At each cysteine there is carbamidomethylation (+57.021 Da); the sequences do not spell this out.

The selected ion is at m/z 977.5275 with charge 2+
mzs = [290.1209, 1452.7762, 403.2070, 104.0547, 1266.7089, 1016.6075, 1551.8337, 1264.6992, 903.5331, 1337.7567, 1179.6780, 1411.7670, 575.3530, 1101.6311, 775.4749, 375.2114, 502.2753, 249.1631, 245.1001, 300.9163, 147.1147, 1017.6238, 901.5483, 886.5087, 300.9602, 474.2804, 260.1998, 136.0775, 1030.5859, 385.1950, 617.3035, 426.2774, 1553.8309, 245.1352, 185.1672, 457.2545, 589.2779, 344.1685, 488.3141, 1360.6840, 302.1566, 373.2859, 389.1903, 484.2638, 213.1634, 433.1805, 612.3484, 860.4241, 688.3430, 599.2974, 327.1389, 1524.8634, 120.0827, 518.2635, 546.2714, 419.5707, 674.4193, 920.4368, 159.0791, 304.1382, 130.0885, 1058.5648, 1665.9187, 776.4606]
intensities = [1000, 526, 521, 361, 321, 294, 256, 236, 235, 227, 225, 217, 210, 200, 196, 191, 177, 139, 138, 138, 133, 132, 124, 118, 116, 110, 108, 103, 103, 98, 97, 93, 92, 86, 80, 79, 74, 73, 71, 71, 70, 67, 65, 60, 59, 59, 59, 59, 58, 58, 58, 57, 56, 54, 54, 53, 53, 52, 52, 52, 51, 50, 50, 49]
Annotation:
b3	290.1209
y13	1452.7762
b4	403.2070
Imm-M	104.0547
y11	1266.7089
y9	1016.6075
y14	1551.8337
y8	903.5331
y12	1337.7567
y10	1179.6780
y5	575.3530
a4	375.2114
b5	502.2753
y1	147.1147
a5	474.2804
y2	260.1998
Imm-Y	136.0775
b4-H2O	385.1950
b6	617.3035
int(ML)	245.1352
int(LV-CO)	185.1672
y4	488.3141
int(GML)	302.1566
y3	373.2859
b5-H2O	484.2638
int(LV)	213.1634
b7	688.3430
b6-H2O	599.2974
y6	674.4193
b9-H2O	920.4368
b2	159.0791
y1-NH3	130.0885
Candidate sequences:
  TGMLVDASYIQTVSDILK: 99%
Explained intensity: 66%
Bonds covered: 15 of 17
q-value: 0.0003
Neutral mass: 1953.040 Da
Order taken from the database: T1-G2, Q11-T12

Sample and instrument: Recorded for this sample: material: bacterial cells; medium: meat simulation medium; time: exponential growth phase. Proteins were proteolysed with trypsin. Fragmentation: HCD; instrument: Q Exactive HF-X.